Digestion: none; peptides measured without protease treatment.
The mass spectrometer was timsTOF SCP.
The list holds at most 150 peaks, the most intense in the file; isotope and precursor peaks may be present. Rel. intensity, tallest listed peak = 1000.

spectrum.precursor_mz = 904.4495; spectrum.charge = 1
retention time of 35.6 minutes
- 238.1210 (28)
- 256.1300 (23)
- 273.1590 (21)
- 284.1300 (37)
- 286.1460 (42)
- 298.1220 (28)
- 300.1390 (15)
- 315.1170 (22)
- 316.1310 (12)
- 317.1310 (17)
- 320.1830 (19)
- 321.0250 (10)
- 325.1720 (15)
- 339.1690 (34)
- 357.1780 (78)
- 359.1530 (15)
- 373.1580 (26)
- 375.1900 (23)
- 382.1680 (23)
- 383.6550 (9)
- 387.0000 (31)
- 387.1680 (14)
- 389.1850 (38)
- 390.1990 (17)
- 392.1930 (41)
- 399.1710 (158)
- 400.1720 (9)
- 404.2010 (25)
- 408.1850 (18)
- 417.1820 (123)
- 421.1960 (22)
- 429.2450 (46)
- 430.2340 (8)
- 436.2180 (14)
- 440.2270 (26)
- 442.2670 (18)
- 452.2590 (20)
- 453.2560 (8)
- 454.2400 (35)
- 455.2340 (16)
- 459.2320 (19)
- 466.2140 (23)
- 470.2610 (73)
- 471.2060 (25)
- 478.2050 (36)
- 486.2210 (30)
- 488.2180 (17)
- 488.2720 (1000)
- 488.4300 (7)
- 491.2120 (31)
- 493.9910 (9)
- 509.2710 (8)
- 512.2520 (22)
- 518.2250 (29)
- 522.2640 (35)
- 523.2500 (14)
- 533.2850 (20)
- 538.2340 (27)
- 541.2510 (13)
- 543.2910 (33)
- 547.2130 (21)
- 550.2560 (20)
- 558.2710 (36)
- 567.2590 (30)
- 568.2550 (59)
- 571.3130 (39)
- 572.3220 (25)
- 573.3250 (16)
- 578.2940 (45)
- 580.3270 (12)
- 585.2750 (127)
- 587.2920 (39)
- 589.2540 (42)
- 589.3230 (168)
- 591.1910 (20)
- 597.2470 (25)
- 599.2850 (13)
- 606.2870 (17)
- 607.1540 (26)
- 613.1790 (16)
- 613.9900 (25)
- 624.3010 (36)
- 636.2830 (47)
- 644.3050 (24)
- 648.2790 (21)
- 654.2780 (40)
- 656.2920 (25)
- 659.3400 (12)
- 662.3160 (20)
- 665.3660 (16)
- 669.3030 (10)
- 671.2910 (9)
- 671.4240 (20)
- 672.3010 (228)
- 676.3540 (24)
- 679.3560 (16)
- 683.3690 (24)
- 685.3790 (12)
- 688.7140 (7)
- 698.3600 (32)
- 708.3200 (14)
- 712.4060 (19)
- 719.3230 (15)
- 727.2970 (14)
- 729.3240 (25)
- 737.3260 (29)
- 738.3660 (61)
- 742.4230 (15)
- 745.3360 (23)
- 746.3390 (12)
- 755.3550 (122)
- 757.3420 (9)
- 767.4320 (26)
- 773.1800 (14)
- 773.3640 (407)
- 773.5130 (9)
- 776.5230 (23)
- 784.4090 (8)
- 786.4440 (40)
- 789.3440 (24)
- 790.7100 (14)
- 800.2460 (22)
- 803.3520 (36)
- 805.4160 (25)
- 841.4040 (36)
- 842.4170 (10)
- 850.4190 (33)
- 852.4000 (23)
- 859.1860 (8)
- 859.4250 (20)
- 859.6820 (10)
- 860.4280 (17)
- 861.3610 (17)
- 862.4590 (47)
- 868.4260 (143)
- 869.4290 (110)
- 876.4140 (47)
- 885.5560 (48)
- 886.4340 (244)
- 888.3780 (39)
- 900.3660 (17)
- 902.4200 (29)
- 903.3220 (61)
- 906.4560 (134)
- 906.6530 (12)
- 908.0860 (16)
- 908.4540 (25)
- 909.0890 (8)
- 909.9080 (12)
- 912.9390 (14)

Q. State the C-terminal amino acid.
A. L/I, that is, leucine or isoleucine.

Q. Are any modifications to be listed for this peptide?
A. Nope.

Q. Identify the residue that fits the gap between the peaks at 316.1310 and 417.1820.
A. It works out to 101.0510, which fits threonine (T) (residue mass 101.0477).

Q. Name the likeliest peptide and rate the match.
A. MPSTPASTI 99%

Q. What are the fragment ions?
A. 320.1830 is y3, 488.2720 is y5, 589.3230 is y6, 676.3540 is y7, 316.1310 is b3, 417.1820 is b4, 585.2750 is b6, 672.3010 is b7, 773.3640 is b8, 470.2610 is y5-H2O, 571.3130 is y6-H2O, 399.1710 is b4-H2O, 567.2590 is b6-H2O, 755.3550 is b8-H2O, 389.1850 is a4, 644.3050 is a7, 886.4340 is precursor-H2O, 238.1210 is int(PAS-H2O), 256.1300 is int(PAS), 286.1460 is int(PST), 357.1780 is int(STPA), 400.1720 is b4-H2O 13C, 572.3220 is y6-H2O 13C, 573.3250 is y6-H2O 13C2

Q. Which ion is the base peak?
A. Identity of m/z 488.2720: y5 - the last 5 residues (PASTI), charge 1+.

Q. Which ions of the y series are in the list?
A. y3, y5, y6 and y7.

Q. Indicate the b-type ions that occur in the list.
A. b3, b4, b6, b7 and b8.